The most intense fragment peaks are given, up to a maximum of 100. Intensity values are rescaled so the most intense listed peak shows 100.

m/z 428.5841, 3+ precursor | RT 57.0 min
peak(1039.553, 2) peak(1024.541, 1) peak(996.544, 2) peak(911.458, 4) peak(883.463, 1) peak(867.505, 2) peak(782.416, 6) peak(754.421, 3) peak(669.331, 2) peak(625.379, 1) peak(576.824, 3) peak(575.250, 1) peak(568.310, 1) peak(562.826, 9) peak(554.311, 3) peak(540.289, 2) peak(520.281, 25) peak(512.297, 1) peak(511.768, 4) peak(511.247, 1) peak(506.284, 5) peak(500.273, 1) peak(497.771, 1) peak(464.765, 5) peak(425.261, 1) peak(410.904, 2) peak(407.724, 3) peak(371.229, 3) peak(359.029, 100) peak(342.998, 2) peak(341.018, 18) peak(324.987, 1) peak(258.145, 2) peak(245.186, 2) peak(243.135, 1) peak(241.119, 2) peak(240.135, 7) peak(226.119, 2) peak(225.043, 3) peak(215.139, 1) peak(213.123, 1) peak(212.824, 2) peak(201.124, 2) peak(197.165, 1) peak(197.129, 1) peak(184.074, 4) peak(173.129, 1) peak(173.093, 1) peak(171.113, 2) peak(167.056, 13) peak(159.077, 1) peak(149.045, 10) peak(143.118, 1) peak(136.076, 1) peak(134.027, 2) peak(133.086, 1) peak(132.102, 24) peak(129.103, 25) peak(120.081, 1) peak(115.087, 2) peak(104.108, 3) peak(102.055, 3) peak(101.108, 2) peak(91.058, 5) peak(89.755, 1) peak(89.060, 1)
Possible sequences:
1. KELESARPQLL 0.99
Formula: C56H98N16O18 | Theoretical neutral mass: 1282.7245 Da | Precursor mass error: +4.6 ppm | Intensity explained: 24% | Bonds covered: 6 of 10 | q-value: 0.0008 | Taxon: Homo sapiens | Order not fixed by the main ion series: K1-E2, S5-R7, P8-Q9
Explained peaks:
| m/z | ion |
|---|---|
| 101.108 | a1 |
| 102.055 | imm(E) |
| 132.102 | y1 |
| 240.135 | b2-H2O |
| 241.119 | b2-NH3 |
| 245.186 | y2 |
| 258.145 | b2 |
| 371.229 | b3 |
| 407.724 | b7++ |
| 500.273 | b4 |
| 511.768 | b9-NH3++ |
| 520.281 | b9++ |
| 568.310 | b10-NH3++ |
| 576.824 | b10++ |
| 1039.553 | b9 |

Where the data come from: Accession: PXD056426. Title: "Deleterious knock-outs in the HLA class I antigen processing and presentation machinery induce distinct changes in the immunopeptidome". Organism of origin: Homo sapiens. Sample conditions: strain: HAP1; material: cultured cells; extract: HLA class I immunopeptides (W6/32 immunoprecipitation). No protease was added before measurement. The instrument in this experiment was Q Exactive HF; ions were fragmented by HCD.